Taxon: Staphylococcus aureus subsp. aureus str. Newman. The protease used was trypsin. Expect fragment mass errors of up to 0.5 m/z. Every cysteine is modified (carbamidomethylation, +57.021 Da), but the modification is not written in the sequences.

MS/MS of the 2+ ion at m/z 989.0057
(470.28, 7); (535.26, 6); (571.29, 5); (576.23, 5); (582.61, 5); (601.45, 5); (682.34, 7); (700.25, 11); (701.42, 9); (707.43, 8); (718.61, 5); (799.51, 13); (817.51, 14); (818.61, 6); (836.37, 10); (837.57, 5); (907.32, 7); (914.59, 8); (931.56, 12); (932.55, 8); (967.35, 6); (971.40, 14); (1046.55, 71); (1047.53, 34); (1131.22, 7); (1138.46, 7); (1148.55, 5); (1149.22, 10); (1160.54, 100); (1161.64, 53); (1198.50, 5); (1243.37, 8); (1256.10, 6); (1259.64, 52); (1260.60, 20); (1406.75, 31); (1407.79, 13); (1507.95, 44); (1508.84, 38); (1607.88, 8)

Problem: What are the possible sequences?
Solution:
- EGIAVTFVNPIEMDYIR(+10.01)	0.99

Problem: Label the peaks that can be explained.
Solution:
* 576.23 = y4
* 707.43 = y5
* 836.37 = y6
* 1046.55 = y8
* 1160.54 = y9
* 1259.64 = y10
* 1406.75 = y11
* 1507.95 = y12
* 470.28 = b5
* 571.29 = b6
* 718.61 = b7
* 817.51 = b8
* 931.56 = b9
* 799.51 = b8-H2O
* 914.59 = b9-NH3
* 818.61 = b8 M+1
* 837.57 = y6 M+1
* 932.55 = b9 M+1
* 1047.53 = y8 M+1
* 1161.64 = y9 M+1
* 1260.60 = y10 M+1
* 1407.79 = y11 M+1
* 1508.84 = y12 M+1

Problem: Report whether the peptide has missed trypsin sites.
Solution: No missed sites.

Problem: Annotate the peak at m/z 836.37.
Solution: m/z 836.37 is y6: the last 6 residues (EMDYIR), charge 1+.

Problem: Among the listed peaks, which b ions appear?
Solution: b5, b6, b7, b8 and b9.